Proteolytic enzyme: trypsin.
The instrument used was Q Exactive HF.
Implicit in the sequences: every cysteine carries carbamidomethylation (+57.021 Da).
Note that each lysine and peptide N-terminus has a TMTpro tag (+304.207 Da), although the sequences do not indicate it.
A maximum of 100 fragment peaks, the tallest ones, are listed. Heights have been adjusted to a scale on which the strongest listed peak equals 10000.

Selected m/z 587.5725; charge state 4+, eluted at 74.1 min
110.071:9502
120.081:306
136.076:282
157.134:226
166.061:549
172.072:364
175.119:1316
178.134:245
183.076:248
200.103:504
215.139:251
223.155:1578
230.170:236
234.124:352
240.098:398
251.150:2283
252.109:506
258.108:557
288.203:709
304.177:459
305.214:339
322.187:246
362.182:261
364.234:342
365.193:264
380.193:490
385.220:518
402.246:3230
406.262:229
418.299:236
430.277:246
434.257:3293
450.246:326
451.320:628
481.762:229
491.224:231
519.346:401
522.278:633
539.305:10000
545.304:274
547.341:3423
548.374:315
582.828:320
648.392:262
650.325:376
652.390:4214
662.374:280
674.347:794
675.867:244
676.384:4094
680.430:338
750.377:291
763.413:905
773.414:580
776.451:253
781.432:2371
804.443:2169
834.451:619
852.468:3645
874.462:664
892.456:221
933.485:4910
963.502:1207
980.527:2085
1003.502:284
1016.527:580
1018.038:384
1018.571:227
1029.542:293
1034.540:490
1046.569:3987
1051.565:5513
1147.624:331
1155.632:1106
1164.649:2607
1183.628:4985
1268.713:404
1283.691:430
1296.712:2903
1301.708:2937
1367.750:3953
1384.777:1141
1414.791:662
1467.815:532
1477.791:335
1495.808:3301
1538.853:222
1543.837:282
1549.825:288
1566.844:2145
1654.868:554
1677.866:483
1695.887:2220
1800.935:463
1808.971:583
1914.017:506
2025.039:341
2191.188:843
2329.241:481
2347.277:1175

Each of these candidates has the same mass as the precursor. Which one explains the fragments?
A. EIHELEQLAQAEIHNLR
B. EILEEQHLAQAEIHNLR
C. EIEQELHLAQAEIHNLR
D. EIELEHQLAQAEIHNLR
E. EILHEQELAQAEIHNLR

Option C, EIEQELHLAQAEIHNLR. Series b and y, matched ions: 22 for A, 24 for B, 29 for C, 23 for D and 22 for E.

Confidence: firm
Ion assignments: immonium H 110.07, y1 175.12, internal AQ 200.10, internal LH-CO 223.16, internal EQ-H2O 240.10, internal LH 251.15, internal HN 252.11, internal EQ 258.11, y2 288.20, whole tag 305.21, internal HLA 322.19, internal ELH-H2O 362.18, internal LHL 364.23, internal IHN 365.19, internal ELH 380.19, y3-NH3 385.22, y3 402.25, a1 406.26, b1 434.26, internal HLAQ 450.25, y8-H2O 2+ 481.76, a2 519.35, y4-NH3 522.28, y4 539.31, b2 547.34, y10 2+ 582.83, a3 648.39, y5 652.39, b9-NH3 2+ 675.87, b3 676.38, a4 776.45, y6 781.43, b4 804.44, y7-H2O 834.45, y7 852.47, y15-NH3 2+ 892.46, b5 933.49, y8-NH3 963.50, y8 980.53, a6 1018.57, b6-NH3 1029.54, y9-NH3 1034.54, b6 1046.57, y9 1051.57, y10-NH3 1147.62, a7 1155.63, y10 1164.65, b7 1183.63, a8 1268.71, y11-H2O 1283.69, b8 1296.71, y11 1301.71, b9 1367.75, y12 1414.79, a10 1467.82, b10-H2O 1477.79, b10 1495.81, a11 1538.85, y13 1543.84, b11-NH3 1549.83, b11 1566.84, y14-NH3 1654.87, b12-H2O 1677.87, b12 1695.89, y15 1800.94, b13 1808.97, y16 1914.02, precursor 2347.28